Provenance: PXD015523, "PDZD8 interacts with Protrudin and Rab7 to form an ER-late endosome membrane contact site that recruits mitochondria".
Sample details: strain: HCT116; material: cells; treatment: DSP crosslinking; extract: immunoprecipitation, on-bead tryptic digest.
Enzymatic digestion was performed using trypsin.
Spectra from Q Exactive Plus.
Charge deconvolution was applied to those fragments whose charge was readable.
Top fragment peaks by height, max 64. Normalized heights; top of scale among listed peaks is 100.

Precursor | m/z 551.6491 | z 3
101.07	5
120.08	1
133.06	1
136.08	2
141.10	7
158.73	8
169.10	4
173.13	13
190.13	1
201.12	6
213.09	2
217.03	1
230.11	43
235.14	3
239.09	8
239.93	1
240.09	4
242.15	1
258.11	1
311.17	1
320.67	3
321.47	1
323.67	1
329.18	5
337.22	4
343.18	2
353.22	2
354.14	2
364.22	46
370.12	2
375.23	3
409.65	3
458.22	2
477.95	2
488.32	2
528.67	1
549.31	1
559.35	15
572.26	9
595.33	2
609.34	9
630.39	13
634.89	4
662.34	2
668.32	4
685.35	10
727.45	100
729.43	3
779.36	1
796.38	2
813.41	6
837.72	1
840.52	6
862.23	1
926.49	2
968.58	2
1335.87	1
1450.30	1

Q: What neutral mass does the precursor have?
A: 1651.925 Da, from (m/z − 1.00728) × 3.

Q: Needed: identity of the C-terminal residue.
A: R, arginine.

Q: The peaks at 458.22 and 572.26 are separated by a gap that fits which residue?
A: The peaks are 114.04 apart, matching asparagine (N) with residue mass 114.04.

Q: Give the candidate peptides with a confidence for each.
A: {"SLEQNIQLPAALLSR": "90%", "SLQENIQLPAALLSR": "5%"}

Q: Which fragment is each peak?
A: immonium Q = 101.07 | int(PA-CO) = 141.10 | int(PA) = 169.10 | a2 = 173.13 | b2 = 201.12 | int(EQ-CO) = 230.11 | int(IQ) = 242.15 | int(EQ) = 258.11 | int(LPAA) = 353.22 | y7^2+ = 364.22 | y3 = 375.23 | b4 = 458.22 | y4 = 488.32 | y5 = 559.35 | b5 = 572.26 | y6 = 630.39 | b6-NH3 = 668.32 | b6 = 685.35 | y7 = 727.45 | b7-NH3 = 796.38 | b7 = 813.41 | y8 = 840.52 | b8 = 926.49 | y9 = 968.58

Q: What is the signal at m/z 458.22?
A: At m/z 458.22 the ion is b4, which denotes the first 4 residues (SLEQ), charge 1+.

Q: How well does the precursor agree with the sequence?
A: The calculated value is m/z 551.6492, and the resulting error is -0.2 ppm.